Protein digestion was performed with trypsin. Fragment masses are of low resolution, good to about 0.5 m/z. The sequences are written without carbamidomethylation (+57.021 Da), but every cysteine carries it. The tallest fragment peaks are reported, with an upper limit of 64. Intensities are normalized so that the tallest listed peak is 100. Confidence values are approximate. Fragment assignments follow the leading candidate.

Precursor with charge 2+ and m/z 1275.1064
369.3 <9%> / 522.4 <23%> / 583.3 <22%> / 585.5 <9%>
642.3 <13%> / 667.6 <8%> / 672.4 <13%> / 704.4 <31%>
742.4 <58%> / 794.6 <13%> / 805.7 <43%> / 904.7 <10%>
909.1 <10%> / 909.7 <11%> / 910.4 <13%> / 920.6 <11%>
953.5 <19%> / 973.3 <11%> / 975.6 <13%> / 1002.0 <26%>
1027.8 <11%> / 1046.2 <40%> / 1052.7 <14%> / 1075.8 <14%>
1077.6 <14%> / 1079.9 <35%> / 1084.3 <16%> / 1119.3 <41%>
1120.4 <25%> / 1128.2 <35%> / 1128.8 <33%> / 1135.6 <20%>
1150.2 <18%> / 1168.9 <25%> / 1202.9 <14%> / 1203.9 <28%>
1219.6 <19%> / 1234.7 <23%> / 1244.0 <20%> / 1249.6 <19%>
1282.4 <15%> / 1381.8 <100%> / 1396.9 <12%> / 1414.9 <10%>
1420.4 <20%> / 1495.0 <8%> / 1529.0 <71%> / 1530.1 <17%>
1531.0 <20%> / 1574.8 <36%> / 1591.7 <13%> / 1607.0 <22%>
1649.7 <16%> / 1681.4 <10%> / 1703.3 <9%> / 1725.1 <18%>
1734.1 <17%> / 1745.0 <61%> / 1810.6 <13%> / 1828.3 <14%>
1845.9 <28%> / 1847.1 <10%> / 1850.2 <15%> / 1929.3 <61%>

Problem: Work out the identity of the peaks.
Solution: 704.4 = y6, 805.7 = y7 +T, 904.7 = y8 +V, 975.6 = y9 +A, 1135.6 = y10 +C, 1381.8 = y12 +VF, 1495.0 = y13 +I, 1725.1 = y15 +TE, 1929.3 = y17 +GF, 1079.9 = y19^2 +TQ, 1128.2 = y20^2 +P, 1168.9 = b10, 1414.9 = b12 +VF, 1574.8 = b13 +C, 1745.0 = b15 +AV, 1845.9 = b16 +T, 1607.0 = y14-17, 1119.3 = y20-18^2, 1249.6 = b11-18, 1396.9 = b12-18, 1847.1 = b16 M+1

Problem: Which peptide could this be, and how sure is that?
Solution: M(+15.99)FPTQGFTEIVFCAVTSNEQVK (high, 99%)

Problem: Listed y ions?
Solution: y6, y7, y8, y9, y10, y12, y13, y15, y17, y19 and y20.

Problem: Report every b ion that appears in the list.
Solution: b10, b12, b13, b15 and b16.

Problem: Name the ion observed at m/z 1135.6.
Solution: The signal at m/z 1135.6 corresponds to y10, namely the last 10 residues (CAVTSNEQVK), charge 1+.

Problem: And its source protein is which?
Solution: Histone acetyltransferase KAT2A (KAT2A, Q92830), residues 567 to 588.